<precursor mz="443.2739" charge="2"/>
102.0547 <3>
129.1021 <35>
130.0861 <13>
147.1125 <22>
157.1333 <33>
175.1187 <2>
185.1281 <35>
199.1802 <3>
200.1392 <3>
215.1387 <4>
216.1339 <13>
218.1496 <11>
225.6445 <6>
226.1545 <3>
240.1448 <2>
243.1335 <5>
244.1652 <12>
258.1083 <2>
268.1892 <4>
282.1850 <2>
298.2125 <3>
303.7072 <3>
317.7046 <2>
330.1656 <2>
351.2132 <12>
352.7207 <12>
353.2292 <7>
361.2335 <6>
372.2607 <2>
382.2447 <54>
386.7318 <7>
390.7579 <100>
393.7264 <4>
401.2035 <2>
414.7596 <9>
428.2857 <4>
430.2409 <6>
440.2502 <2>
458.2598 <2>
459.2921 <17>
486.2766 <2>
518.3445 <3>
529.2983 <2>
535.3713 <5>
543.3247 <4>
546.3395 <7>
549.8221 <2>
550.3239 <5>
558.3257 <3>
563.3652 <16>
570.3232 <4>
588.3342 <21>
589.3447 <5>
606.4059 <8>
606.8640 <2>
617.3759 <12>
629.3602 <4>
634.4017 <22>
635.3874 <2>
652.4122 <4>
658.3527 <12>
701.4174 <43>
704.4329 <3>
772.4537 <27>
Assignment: IALESKPK
Match probability: 0.99
Could also be: none
Chemical formula: C40H72N10O12
Monoisotopic mass: 884.5331 Da
Mass error: +0.1 ppm
Bonds covered: 7 of 7
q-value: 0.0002
Source protein: Serine hydroxymethyltransferase (glyA, C0D7U5)
Measured neutral mass: 884.533 Da
Order not shown by the fragments: none
Annotated peaks: y1 147.11; y2 244.17; y3 372.26; y4 459.29; y5 588.33; y6 701.42; y6++ 351.21; y7 772.45; y7++ 386.73; b2 185.13; b3 298.21; y1-H2O 129.10; y1-NH3 130.09; y2-H2O 226.15; y5-H2O 570.32; a2 157.13; int(LES) 330.17; int(ALES) 401.20; int(LESK) 458.26; immonium E 102.05

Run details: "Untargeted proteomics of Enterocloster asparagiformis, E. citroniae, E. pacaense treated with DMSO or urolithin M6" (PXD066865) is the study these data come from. Sample conditions: material: cell lysate; treatment: vehicle (DMSO); time: 4 h. Proteolysis was carried out with trypsin. Spectra were acquired on Orbitrap Fusion.